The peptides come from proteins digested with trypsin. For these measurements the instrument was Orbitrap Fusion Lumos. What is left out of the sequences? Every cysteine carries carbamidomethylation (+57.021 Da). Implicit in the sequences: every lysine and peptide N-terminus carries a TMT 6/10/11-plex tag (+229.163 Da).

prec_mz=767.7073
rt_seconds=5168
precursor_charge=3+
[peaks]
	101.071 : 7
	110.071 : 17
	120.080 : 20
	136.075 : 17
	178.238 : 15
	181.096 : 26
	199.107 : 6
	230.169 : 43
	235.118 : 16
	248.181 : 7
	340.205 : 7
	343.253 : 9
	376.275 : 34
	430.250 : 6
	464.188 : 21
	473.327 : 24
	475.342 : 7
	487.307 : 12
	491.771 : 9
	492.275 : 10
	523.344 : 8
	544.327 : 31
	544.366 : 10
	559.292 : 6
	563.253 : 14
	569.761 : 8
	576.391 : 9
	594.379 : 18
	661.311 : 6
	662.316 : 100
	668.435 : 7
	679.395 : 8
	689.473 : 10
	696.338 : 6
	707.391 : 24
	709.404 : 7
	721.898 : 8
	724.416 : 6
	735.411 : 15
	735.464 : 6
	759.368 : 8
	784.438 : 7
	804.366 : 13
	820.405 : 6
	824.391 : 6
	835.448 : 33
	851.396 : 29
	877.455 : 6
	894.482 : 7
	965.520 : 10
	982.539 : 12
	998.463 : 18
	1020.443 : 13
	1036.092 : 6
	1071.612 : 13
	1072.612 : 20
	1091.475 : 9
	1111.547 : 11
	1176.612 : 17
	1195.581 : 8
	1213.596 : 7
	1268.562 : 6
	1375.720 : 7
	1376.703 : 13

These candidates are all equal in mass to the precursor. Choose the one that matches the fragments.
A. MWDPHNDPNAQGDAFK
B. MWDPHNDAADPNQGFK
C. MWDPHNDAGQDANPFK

Option A. Matching the b and y ions to the spectrum gives 11 for A, 7 for B and 7 for C.

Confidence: 99%
Peak assignments: y1 = 376.275 | y2 = 523.344 | y3 = 594.379 | y4 = 709.404 | y6 = 894.482 | y7 = 965.520 | y9 = 1176.612 | y13(2+) = 820.405 | b3 = 662.316 | b4 = 759.368 | b7(2+) = 563.253 | y6-17 = 877.455 | int DPHN = 464.188 | immonium Q = 101.071 | immonium H = 110.071 | immonium F = 120.080 | whole tag = 230.169